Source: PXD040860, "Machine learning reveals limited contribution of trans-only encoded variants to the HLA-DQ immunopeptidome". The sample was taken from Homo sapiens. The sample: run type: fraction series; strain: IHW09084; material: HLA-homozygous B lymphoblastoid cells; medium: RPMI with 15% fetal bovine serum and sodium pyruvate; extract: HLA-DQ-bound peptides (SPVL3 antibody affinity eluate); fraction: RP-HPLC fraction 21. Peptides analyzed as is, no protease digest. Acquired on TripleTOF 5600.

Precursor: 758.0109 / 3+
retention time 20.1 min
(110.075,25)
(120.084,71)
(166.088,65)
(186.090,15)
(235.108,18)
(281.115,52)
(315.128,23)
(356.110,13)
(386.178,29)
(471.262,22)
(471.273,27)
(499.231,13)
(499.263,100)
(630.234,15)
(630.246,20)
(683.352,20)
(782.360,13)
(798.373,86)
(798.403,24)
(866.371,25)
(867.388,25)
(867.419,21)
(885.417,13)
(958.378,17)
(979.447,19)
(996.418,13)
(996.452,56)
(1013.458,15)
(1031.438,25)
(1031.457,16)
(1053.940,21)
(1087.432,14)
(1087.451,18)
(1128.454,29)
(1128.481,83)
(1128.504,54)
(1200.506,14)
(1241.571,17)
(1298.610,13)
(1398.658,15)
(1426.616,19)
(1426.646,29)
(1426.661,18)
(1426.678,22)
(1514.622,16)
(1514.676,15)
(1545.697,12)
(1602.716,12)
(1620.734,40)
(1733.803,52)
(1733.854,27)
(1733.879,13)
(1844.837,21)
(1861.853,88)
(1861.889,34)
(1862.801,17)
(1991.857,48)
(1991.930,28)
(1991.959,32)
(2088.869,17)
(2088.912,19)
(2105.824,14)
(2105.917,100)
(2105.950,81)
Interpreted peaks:
  166.09 y1
  281.12 y2
  386.18 b3
  499.26 b4
  630.23 int PSDSQD
  683.35 b6
  782.36 b14^2
  798.37 b7
  867.39 b8-H2O
  867.42 b16^2
  885.42 b8
  996.45 b18^2
  1013.46 b9
  1031.44 y9
  1128.48 b10
  1241.57 b11
  1298.61 b12
  1398.66 a13
  1426.66 b13
  1545.70 b14-H2O
  1602.72 b15-H2O
  1620.73 b15
  1733.80 b16
  1844.84 b17-H2O
  1991.93 b18
  2088.91 b19-H2O
Best match: DRNLPSDSQDLGQHGLEEDF
Conf.: 99%
Other possibilities: none close
Elemental formula: C94H142N28O38 | Bonds covered: 15 of 19 | Protein: Serglycin (SRGN, P10124) | Species: Homo sapiens | Measured neutral mass: 2271.011 Da | Order not shown by the fragments: D1-N3, P5-S6